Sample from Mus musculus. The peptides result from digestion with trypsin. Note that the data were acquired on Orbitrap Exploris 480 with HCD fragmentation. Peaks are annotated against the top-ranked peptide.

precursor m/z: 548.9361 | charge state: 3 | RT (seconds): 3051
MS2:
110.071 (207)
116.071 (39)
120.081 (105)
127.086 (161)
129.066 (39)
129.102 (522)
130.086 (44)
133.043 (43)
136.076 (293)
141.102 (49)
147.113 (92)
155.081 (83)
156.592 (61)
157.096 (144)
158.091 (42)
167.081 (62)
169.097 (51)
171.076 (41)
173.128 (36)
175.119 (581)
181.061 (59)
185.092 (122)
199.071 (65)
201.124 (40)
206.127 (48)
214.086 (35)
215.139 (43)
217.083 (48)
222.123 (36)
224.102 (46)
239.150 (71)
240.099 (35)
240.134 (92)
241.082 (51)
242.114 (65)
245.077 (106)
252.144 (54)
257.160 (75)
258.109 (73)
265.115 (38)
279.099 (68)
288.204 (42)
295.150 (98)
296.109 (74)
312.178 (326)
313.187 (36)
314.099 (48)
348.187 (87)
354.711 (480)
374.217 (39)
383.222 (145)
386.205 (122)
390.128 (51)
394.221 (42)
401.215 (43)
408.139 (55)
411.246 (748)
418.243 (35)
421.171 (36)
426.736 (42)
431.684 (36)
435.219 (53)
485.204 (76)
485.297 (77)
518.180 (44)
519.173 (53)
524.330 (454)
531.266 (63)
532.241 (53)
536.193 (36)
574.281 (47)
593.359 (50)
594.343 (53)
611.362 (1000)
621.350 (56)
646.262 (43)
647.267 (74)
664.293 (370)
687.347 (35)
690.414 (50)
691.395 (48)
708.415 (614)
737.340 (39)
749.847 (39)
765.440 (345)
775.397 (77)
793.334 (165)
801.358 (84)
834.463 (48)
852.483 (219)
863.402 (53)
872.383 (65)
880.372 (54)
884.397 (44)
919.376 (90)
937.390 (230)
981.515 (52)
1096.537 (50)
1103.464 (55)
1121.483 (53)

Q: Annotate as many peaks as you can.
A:
- y1, 175.119
- y2, 312.178
- y2²⁺, 156.592
- y3, 411.246
- y3²⁺, 206.127
- y4, 524.330
- y5, 611.362
- y6, 708.415
- y6²⁺, 354.711
- y7, 765.440
- y7²⁺, 383.222
- y8²⁺, 426.736
- y9, 981.515
- y10, 1096.537
- b2, 257.160
- b3, 386.205
- b5, 664.293
- b6, 793.334
- b7, 880.372
- b8, 937.390
- b10, 1121.483
- y1-NH3, 158.091
- y2-NH3, 295.150
- y3-NH3, 394.221
- y6-NH3, 691.395
- y7-H2O²⁺, 374.217
- y8-H2O, 834.463
- y13-H2O²⁺, 749.847
- b2-H2O, 239.150
- b2-NH3, 240.134
- b2-H2O²⁺, 120.081
- b3-NH3²⁺, 185.092
- b4-NH3, 532.241
- b5-NH3, 647.267
- b7-H2O²⁺, 431.684
- b8-H2O, 919.376
- b10-H2O, 1103.464
- internal-GP-CO, 127.086
- internal-GP, 155.081
- internal-SI-CO, 173.128
- internal-ES-H2O, 199.071
- internal-SI, 201.124
- internal-ES, 217.083
- internal-SGP-H2O, 224.102
- internal-QE-H2O, 240.099
- internal-SGP, 242.114
- internal-DE, 245.077
- internal-QE, 258.109
- internal-YD, 279.099
- internal-EYD-H2O, 390.128
- internal-EYD, 408.139
- internal-QEY, 421.171
- imm. H, 110.071
- imm. Y, 136.076

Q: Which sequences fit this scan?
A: KQEYDESGPSIVHR, 99%

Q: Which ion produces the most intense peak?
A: Peak at m/z 611.362, assigned y5: the last 5 residues (SIVHR), charge 1+.